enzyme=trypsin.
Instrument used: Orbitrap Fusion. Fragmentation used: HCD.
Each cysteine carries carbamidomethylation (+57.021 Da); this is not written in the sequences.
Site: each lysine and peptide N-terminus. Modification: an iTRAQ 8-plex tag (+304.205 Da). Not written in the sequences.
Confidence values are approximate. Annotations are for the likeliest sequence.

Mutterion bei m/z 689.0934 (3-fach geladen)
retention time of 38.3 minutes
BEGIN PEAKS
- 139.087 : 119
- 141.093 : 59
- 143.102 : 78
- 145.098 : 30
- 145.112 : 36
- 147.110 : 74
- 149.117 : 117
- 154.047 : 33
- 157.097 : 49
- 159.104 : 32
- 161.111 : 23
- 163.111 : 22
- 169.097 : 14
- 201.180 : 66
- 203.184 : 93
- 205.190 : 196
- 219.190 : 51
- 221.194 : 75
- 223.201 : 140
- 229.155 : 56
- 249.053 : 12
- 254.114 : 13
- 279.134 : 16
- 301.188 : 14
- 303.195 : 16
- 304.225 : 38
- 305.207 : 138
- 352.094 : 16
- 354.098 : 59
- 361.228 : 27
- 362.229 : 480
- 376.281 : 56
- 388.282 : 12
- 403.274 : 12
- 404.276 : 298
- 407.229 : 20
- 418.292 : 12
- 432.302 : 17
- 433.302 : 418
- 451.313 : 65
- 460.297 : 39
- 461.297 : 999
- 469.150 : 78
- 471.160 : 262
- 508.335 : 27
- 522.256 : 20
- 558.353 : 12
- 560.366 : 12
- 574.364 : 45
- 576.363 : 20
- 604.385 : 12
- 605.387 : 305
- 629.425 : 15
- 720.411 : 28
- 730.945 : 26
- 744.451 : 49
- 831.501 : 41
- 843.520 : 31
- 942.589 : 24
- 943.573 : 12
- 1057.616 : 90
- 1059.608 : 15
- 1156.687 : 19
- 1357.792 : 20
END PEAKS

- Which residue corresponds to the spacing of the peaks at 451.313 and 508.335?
  Observed difference: 57.022. Matching residue: glycine (G). Residue mass: 57.021.

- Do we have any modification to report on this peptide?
  No, there is none to report.

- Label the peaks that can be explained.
  303.195 [y3++], 376.281 [a1+], 404.276 [b1+], 433.302 [y1-H2O+], 451.313 [y1+], 508.335 [y2+], 574.364 [b5++], 605.387 [y3+], 720.411 [y4+], 730.945 [b8++], 831.501 [y10++]

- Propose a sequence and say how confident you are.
  VPVKDVVDPGK (confident)

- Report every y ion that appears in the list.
  y1, y2, y3, y4 and y10.

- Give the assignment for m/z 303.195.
  m/z 303.195 is identified as y3++, representing the last 3 residues (PGK), charge 2+.